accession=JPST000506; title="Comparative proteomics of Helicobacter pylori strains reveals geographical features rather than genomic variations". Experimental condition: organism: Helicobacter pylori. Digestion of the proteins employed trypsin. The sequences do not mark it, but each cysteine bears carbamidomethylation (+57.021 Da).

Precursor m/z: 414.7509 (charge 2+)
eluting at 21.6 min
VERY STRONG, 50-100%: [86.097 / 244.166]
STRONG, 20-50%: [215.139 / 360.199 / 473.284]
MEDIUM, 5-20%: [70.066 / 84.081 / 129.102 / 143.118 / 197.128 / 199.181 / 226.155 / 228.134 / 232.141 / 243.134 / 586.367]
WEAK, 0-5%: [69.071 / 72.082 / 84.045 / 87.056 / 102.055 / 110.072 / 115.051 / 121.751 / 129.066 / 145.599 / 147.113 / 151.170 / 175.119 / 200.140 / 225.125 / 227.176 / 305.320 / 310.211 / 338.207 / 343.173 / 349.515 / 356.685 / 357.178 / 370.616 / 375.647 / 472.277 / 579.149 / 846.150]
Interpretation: EIILQGR (firm)
Elemental formula: C36H65N11O11
Precursor error: +0.9 ppm
Share of listed intensity explained: 63%
Protein: Phosphoenolpyruvate synthase (ppsA, P56070)
Measured neutral mass: 827.487 Da
Order not fixed by the main ion series: E1-I2
Ions assigned: 175.12 (y1 +R), 232.14 (y2 +G), 360.20 (y3 +Q), 473.28 (y4 +L), 586.37 (y5 +I), 243.13 (b2 +EI), 343.17 (y3-NH3), 225.13 (b2-H2O), 338.21 (b3-H2O), 102.06 (a1), 215.14 (a2), 199.18 (internal II-CO), 227.18 (internal II), 84.05 (immonium E-H2O), 86.10 (immonium L/I)